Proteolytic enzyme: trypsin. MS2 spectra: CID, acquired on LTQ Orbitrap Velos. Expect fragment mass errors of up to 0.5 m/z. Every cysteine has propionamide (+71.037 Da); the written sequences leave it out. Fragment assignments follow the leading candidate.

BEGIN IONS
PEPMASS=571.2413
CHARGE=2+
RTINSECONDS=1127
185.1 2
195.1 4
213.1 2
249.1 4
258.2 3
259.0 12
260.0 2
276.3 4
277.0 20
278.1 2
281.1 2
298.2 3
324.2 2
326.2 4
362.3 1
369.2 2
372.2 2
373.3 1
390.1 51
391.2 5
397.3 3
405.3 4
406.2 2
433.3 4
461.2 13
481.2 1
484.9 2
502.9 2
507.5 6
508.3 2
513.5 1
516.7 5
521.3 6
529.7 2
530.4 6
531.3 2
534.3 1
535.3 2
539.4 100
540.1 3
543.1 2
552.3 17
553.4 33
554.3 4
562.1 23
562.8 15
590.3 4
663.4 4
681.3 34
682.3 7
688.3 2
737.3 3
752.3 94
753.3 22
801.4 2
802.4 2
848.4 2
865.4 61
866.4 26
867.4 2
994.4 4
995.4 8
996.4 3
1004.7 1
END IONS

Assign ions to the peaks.
249.1 → a2
258.2 → y2-18
259.0 → b2-18
276.3 → y2
277.0 → b2
372.2 → b3-18
390.1 → b3
391.2 → b3 M+1
405.3 → y3
461.2 → b4
552.3 → y4
562.1 → precursor-18^2
590.3 → b5
663.4 → y5-18
681.3 → y5
682.3 → y5 M+1
737.3 → b6
752.3 → y6
753.3 → y6 M+1
865.4 → y7
994.4 → y8
995.4 → b8
996.4 → b8 M+1

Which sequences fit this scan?
  M(+15.99)ELAEM(+15.99)EEK: near certain

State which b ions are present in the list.
b2, b3, b4, b5, b6 and b8.

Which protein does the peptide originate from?
Peptide chain release factor 1 (prfA, Q180Y2), residues 79 to 87.